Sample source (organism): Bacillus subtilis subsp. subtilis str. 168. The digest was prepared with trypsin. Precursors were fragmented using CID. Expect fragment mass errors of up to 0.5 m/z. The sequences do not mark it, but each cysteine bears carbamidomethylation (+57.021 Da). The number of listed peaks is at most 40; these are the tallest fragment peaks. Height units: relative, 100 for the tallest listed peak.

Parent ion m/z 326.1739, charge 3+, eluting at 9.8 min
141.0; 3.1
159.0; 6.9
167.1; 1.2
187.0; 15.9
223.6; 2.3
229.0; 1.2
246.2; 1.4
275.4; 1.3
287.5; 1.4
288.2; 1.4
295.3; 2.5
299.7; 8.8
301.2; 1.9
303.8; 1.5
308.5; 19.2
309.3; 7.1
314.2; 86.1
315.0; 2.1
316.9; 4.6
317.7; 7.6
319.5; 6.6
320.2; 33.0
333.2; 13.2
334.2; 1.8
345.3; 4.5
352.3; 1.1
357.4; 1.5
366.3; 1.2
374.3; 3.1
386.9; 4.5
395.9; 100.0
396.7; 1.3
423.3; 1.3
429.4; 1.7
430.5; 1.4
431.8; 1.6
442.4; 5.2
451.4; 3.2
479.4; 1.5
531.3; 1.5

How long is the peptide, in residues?
The peptide has 9 residues.

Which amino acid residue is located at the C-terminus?
Arginine [R].

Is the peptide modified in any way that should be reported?
No, nothing to report.

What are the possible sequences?
GETDKISAR, firm

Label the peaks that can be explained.
395.9 y7²⁺, 320.2 parent-H2O³⁺, 187.0 b2, 333.2 y3, 159.0 a2, 345.3 y6²⁺, 223.6 y4²⁺